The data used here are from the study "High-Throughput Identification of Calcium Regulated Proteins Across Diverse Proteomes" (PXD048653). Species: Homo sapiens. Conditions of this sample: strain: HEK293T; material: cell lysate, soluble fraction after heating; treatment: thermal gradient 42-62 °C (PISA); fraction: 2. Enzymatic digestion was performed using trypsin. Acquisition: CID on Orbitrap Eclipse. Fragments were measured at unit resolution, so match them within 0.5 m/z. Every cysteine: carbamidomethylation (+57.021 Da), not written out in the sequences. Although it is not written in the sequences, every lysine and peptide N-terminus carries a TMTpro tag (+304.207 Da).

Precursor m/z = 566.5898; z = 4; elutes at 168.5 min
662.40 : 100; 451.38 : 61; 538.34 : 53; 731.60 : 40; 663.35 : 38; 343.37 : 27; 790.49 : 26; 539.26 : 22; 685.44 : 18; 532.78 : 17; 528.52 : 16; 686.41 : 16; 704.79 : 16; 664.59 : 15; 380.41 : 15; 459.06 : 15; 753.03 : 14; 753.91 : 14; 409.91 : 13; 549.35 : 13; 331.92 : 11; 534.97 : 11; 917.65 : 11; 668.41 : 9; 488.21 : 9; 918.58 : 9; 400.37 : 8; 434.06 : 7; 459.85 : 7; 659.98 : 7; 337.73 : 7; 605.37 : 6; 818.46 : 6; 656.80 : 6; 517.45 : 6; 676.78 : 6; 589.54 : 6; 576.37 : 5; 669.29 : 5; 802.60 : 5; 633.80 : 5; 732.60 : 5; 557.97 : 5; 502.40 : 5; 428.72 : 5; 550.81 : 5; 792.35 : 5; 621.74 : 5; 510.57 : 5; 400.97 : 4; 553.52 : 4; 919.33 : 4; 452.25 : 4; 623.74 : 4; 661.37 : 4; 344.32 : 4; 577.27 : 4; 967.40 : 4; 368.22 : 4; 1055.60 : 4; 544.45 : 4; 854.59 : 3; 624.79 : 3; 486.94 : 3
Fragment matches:
331.92 → b(3)++
343.37 → y(3)++
380.41 → b(4)++
451.38 → y(1)
452.25 → y(1) isotope
538.34 → y(2)
539.26 → y(2) isotope
549.35 → b(2)
550.81 → y(8)++
662.40 → b(3)
663.35 → b(3) isotope
668.41 → b(10)++ or y(3)-NH3
685.44 → y(3)
704.79 → y(11)++
731.60 → b(12)-H2O++
753.03 → y(12)++
Putative peptide: LMLPPPPLTASGVFSK (confidence 99%)
Modified residues: only the fixed ones
Chemical formula: C94[13C]14H177N19[15N]4O26S
From protein: DNA ligase 1 (LIG1, P18858)
Location: 392-407
Neutral mass: 2262.330 Da
Residues the ladder does not order: L1-M2, P6-L8, T9-V13